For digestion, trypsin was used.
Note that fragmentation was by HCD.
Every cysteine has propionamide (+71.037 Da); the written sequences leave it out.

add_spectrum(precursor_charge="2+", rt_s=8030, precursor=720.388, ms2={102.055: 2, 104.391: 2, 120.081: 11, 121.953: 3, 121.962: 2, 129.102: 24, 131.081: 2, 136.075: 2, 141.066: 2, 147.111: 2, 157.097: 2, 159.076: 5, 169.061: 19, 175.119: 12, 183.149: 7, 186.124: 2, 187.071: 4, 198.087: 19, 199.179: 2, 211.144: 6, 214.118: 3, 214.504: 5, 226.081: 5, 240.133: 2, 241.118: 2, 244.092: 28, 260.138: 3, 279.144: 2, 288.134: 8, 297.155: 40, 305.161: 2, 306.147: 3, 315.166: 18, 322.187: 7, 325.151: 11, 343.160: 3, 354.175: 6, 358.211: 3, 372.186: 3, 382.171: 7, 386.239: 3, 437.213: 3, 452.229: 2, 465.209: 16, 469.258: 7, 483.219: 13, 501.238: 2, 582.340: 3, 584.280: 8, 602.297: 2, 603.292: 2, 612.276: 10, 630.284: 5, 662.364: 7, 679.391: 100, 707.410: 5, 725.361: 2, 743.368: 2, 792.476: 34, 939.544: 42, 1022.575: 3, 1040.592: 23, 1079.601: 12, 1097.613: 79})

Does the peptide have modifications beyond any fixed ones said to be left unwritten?
None to report.

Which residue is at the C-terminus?
The residue is arginine (R).

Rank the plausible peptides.
EGGVGTFLPLFFR
Match confidence: very high

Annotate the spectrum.
175.119 is y1; 322.187 is y2; 469.258 is y3; 582.340 is y4; 679.391 is y5; 792.476 is y6; 939.544 is y7; 1040.592 is y8; 1097.613 is y9; 187.071 is b2; 244.092 is b3; 343.160 is b4; 305.161 is y2-NH3; 452.229 is y3-NH3; 662.364 is y5-NH3; 1022.575 is y8-H2O; 1079.601 is y9-H2O; 169.061 is b2-H2O; 226.081 is b3-H2O; 325.151 is b4-H2O; 382.171 is b5-H2O; 483.219 is b6-H2O; 630.284 is b7-H2O; 743.368 is b8-H2O; 102.055 is a1; 159.076 is a2; 315.166 is a4; 129.102 is int GV-CO; 157.097 is int GV; 183.149 is int LP-CO; 211.144 is int LP; 214.118 is int GGV; 288.134 is int GTF-H2O; 306.147 is int GTF; 358.211 is int FLP; 120.081 is immonium F